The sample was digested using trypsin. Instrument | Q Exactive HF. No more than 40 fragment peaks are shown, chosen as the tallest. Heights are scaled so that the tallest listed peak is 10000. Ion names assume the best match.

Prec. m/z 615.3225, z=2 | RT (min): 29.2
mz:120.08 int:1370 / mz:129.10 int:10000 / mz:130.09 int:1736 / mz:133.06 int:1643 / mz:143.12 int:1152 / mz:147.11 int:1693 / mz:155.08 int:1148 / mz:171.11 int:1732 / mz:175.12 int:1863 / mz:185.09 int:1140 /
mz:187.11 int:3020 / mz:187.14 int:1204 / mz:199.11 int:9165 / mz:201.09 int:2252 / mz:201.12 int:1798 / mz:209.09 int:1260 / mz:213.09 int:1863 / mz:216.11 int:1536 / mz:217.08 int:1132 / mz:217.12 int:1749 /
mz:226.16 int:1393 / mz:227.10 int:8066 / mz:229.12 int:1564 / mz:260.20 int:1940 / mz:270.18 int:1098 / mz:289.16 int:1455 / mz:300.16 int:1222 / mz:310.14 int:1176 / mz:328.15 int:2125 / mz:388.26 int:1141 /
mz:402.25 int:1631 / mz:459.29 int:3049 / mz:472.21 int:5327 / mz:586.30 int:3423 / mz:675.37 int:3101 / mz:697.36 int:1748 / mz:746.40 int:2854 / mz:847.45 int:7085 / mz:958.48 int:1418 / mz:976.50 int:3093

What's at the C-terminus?
K (lysine).

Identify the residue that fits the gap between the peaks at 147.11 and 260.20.
The gap comes to 113.09. The residue that fits is leucine or isoleucine (L/I), residue mass 113.08.

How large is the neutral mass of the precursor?
Computed: 1228.630 Da. Method: (m/z − 1.00728) × 2.

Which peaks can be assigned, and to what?
y(1) +K (147.11); y(2) +L (260.20); y(3) +Q (388.26); y(4) +A (459.29); y(6) +SE (675.37); y(7) +A (746.40); y(8) +T (847.45); y(9) +E (976.50); y(1)-NH3 (130.09); y(9)-H2O (958.48); a(2) (129.10); a(3) (226.16); internal PET-H2O (310.14); internal PET (328.15)

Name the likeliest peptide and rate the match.
GVPETASEAQLK, 0.99

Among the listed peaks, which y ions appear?
y1, y2, y3, y4, y6, y7, y8 and y9.